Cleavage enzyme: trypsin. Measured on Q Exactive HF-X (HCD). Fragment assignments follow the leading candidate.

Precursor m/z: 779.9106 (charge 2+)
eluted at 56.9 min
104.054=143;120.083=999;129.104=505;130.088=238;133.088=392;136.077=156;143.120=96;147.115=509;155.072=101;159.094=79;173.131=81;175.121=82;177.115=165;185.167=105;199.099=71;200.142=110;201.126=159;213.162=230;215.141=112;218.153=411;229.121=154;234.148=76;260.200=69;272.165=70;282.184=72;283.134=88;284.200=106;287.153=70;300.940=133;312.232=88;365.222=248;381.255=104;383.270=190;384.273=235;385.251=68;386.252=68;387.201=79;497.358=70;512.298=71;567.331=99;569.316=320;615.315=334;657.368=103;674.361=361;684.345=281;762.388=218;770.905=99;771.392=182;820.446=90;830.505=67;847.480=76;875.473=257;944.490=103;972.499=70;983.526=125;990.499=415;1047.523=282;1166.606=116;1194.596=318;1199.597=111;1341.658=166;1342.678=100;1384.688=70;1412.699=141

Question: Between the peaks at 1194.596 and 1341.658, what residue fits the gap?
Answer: The match is phenylalanine (F): gap 147.062, residue mass 147.068.

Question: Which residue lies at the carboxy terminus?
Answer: It is lysine (K).

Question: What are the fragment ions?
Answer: 147.12 y1, 218.15 y2, 365.22 y3, 512.30 y4, 569.32 y5, 684.35 y6, 944.49 y8, 387.20 b3, 615.32 b5, 762.39 b6, 875.47 b7, 990.50 b8, 1047.52 b9, 1194.60 b10, 1341.66 b11, 1412.70 b12, 129.10 y1-H2O, 130.09 y1-NH3, 200.14 y2-H2O, 201.13 y2-NH3, 1384.69 y12-H2O, 972.50 b8-H2O, 847.48 a7, 770.91 precursor-H2O^2, 771.39 precursor-NH3^2, 229.12 internal ID, 120.08 F immonium

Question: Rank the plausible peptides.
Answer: RTEIDFLN(+0.98)GFFAK (almost certain)